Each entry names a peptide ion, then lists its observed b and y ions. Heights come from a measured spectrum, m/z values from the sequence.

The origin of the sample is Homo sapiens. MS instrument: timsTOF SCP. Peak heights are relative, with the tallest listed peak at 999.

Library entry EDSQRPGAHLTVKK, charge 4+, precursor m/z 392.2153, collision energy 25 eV
275.2078 255 y(2)
363.2371 999 y(6)(2+)
374.2762 317 y(3)
427.2664 439 y(8)(2+)
475.3239 789 y(4)
475.7927 355 y(9)(2+)
588.4079 519 y(5)
725.4669 267 y(6)
841.3799 168 b(8)
853.5254 381 y(8)

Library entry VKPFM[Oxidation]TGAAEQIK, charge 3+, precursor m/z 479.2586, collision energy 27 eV
260.1969 659 y(2)
388.2554 174 y(3)
472.2918 340 b(4)
517.2980 522 y(4)
556.2762 946 y(10)(2+)
588.3351 674 y(5)
588.7896 726 b(11)(2+)
604.8026 674 y(11)(2+)
659.3723 431 y(6)
668.8501 999 y(12)(2+)
716.3937 674 y(7)
777.3964 288 b(7)
817.4414 818 y(8)
964.4768 454 y(9)

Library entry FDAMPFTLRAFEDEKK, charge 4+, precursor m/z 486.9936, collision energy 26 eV
275.2078 485 y(2)
334.1397 350 b(3)
404.2504 316 y(3)
568.3090 305 y(9)(2+)
618.8328 700 y(10)(2+)
648.3199 502 y(5)
692.3670 553 y(11)(2+)
740.8934 666 y(12)(2+)
806.4136 999 y(13)(2+)

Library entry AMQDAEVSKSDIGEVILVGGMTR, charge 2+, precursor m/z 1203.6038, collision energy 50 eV
464.2286 726 y(4)
521.2501 490 y(5)
620.3185 829 y(6)
646.2501 85 b(6)
733.4025 999 y(7)
846.4866 829 y(8)

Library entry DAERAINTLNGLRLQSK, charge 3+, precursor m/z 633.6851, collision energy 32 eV
234.1448 402 y(2)
362.2034 415 y(3)
385.6932 630 b(7)(2+)
436.2170 456 b(8)(2+)
458.2722 999 y(8)(2+)
514.8142 75 y(9)(2+)
543.2521 448 b(5)
631.3886 361 y(5)
656.3362 286 b(6)
712.8839 493 b(13)(2+)
744.4727 203 y(6)
770.3792 253 b(7)
801.4941 365 y(7)
833.4552 419 b(15)(2+)
871.4268 240 b(8)
876.9712 398 b(16)(2+)
915.5370 249 y(8)
984.5109 398 b(9)
1028.6211 270 y(9)

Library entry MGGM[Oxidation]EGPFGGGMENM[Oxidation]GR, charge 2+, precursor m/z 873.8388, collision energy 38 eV
246.0907 999 b(3)
379.1758 683 y(3)
393.1261 654 b(4)
493.2188 819 y(4)
522.1687 436 b(5)
579.1901 488 b(6)
622.2614 421 y(5)
676.2429 811 b(7)
810.3233 706 y(7)
823.3113 436 b(8)
867.3447 75 y(8)
880.3328 443 b(9)
924.3662 188 y(9)
937.3542 503 b(10)
994.3757 165 b(11)
1168.4874 992 y(11)
1225.5089 661 y(12)

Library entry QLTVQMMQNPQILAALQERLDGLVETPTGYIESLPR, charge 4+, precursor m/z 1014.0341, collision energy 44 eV
442.2660 999 b(4)
601.3304 547 y(5)
617.3273 928 y(11)(2+)
714.4145 869 y(6)
731.3828 892 y(13)(2+)
832.4056 690 b(7)
877.4778 975 y(7)
1132.5997 856 y(10)

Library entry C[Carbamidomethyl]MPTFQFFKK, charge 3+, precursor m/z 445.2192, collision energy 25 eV
275.2078 309 y(2)
292.0784 599 b(2)
389.1312 461 b(3)
422.2762 406 y(3)
473.2633 527 y(7)(2+)
490.1789 223 b(4)
521.7897 999 y(8)(2+)
569.3446 730 y(4)
637.2473 279 b(5)
697.4032 451 y(5)
844.4716 690 y(6)
945.5193 314 y(7)

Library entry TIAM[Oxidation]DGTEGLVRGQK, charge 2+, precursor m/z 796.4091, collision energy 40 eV
286.1761 567 b(3)
488.2939 999 y(4)
548.2385 671 b(5)
587.3624 403 y(5)
700.4464 276 y(6)
757.4679 320 y(7)
1044.5796 455 y(10)
1159.6066 567 y(11)

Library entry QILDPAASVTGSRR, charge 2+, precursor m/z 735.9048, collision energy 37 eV
470.2609 883 b(4)
475.2736 358 y(4)
675.3896 810 y(6)
709.3879 200 b(7)
895.4883 999 b(9)
1001.5486 95 y(10)
1116.5756 704 y(11)
1229.6597 547 y(12)

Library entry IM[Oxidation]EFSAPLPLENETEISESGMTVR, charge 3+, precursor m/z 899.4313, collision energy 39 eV
537.2377 851 b(4)
563.2970 267 y(5)
650.3290 999 y(6)
779.3716 465 y(7)
866.4036 811 y(8)
979.4877 475 y(9)
1002.4965 603 b(9)

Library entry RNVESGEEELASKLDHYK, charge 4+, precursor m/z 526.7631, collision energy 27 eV
250.1348 430 b(4)(2+)
271.1513 297 b(2)
293.6508 552 b(5)(2+)
310.1761 482 y(2)
322.1616 461 b(6)(2+)
370.2197 999 b(3)
386.6828 31 b(7)(2+)
402.2242 332 y(6)(2+)
445.7402 384 y(7)(2+)
447.2350 653 y(3)
481.2587 269 y(8)(2+)
499.2623 929 b(4)
537.8007 514 y(9)(2+)
562.2620 304 y(4)
586.2944 262 b(5)
602.3220 479 y(10)(2+)
643.3158 765 b(6)
666.8433 471 y(11)(2+)
675.3461 290 y(5)
731.3646 461 y(12)(2+)
759.8754 360 y(13)(2+)
772.3584 339 b(7)
803.3914 311 y(14)(2+)
803.4410 419 y(6)
890.4730 374 y(7)
901.4010 133 b(8)
961.5101 262 y(8)
1074.5942 238 y(9)
1203.6368 217 y(10)